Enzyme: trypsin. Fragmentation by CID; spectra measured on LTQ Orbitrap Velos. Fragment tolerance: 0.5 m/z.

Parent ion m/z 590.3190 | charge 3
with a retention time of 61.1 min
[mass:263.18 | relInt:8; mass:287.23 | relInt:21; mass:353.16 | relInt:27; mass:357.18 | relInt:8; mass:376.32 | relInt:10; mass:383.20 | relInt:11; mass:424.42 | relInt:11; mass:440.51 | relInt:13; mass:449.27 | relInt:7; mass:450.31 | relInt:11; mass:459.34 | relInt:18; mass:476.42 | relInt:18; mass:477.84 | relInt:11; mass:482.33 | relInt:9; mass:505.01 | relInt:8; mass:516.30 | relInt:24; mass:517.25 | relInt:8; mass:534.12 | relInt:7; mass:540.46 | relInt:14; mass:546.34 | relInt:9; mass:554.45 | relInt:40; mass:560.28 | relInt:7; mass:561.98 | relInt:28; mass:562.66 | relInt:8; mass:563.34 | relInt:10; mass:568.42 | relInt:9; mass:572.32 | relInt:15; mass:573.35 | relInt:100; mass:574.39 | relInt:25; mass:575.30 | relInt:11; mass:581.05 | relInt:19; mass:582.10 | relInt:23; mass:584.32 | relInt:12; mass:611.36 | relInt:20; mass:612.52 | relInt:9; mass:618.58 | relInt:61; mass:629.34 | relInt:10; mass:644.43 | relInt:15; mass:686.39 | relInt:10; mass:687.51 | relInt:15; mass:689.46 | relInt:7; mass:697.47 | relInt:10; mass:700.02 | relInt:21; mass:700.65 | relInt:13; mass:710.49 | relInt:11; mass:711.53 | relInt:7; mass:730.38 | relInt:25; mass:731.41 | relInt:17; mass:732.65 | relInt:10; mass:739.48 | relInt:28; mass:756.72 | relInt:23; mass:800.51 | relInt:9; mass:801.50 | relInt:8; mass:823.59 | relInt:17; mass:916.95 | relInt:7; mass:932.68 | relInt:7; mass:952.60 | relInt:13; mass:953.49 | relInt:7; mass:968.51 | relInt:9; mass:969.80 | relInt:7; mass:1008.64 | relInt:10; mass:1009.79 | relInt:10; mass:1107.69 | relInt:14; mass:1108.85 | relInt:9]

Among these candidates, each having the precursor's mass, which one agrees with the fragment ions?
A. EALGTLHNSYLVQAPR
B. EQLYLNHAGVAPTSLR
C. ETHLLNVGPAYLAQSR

Option B: EQLYLNHAGVAPTSLR. Matched fragment ions of the b and y series: 1 for A, 16 for B and 4 for C.

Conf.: confident
Marked peaks: 573.35 is y5 | 618.58 is y12^2+ | 554.45 is b10-H2O^2+ | 561.98 is y11^2+ | 353.16 is b3-H2O | 574.39 is y5 iso1 | 516.30 is b4-H2O | 756.72 is y14^2+ | 287.23 is y5^2+ | 700.02 is y13^2+ | 459.34 is y4-NH3 | 476.42 is y4 | 644.43 is y6 | 563.34 is b10^2+ | 1008.64 is y10 | 629.34 is b5-H2O | 800.51 is y8 | 517.25 is b4-H2O iso1 | 357.18 is y3-H2O | 534.12 is b4